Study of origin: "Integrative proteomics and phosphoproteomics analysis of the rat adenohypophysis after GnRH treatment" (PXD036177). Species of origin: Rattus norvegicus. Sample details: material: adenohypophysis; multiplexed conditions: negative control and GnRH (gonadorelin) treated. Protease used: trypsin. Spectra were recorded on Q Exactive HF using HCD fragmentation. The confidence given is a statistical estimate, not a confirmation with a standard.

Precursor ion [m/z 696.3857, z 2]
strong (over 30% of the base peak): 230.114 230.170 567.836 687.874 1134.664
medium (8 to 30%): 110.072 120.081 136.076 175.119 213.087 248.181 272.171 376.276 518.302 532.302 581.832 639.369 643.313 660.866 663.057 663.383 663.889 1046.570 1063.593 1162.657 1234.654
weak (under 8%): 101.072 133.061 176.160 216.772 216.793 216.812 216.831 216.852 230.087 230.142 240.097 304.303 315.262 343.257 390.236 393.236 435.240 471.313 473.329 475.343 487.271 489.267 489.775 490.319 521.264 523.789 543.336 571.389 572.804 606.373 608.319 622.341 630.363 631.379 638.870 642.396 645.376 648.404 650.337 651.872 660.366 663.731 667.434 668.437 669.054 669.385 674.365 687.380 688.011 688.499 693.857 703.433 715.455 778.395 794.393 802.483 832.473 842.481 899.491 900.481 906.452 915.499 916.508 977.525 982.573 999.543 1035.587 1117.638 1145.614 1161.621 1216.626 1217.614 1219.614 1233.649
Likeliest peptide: [TMT6plex]-YVRPGGGFVPN
ID confidence: 99%
Intensity explained: 48%
Neutral mass: 1390.757 Da
Order taken from the database: P4-G5
Peaks accounted for: y1 133.061, y2 230.114, y9 900.481, y10 999.543, b1 393.236, b3 648.404, b5 802.483, b7 916.508, b8 1063.593, b8^2 532.302, b9 1162.657, b9^2 581.832, b10^2 630.363, y2-NH3 213.087, b3-NH3 631.379, b6-NH3 842.481, b7-NH3 899.491, b8-NH3 1046.570, b8-NH3^2 523.789, b9-NH3 1145.614, a9 1134.664, p-H2O^2 687.380, p-NH3^2 687.874, imm(F) 120.081, imm(Y) 136.076, tag ion 230.170